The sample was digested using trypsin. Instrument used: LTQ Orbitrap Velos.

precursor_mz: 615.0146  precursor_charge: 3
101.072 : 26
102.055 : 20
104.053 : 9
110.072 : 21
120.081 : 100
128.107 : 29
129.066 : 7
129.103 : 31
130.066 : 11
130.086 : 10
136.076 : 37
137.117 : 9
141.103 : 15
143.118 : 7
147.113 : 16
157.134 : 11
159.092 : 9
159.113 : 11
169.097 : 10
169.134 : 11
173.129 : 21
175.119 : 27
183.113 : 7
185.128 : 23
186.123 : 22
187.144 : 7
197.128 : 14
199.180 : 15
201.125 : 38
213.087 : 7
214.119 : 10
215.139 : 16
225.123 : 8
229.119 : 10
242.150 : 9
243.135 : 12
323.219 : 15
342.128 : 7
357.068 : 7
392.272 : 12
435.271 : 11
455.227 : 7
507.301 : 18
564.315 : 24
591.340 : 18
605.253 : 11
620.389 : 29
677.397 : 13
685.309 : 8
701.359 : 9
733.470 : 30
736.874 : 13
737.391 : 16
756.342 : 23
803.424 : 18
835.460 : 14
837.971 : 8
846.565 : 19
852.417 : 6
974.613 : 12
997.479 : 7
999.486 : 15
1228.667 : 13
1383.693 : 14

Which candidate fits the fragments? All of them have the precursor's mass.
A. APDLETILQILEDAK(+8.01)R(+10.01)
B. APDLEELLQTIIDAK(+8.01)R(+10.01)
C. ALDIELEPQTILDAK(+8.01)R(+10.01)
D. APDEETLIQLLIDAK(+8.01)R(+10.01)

Final answer: D, APDEETLIQLLIDAK(+8.01)R(+10.01).

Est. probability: 99%
Fragment assignments: {"101.072": "imm(Q)", "102.055": "imm(E)", "141.103": "a2", "169.097": "b2", "185.128": "y1", "392.272": "y3", "507.301": "y4", "591.340": "y15(3+)", "620.389": "y5", "733.470": "y6", "756.342": "b7", "837.971": "y14(2+)", "846.565": "y7", "974.613": "y8", "997.479": "b9"}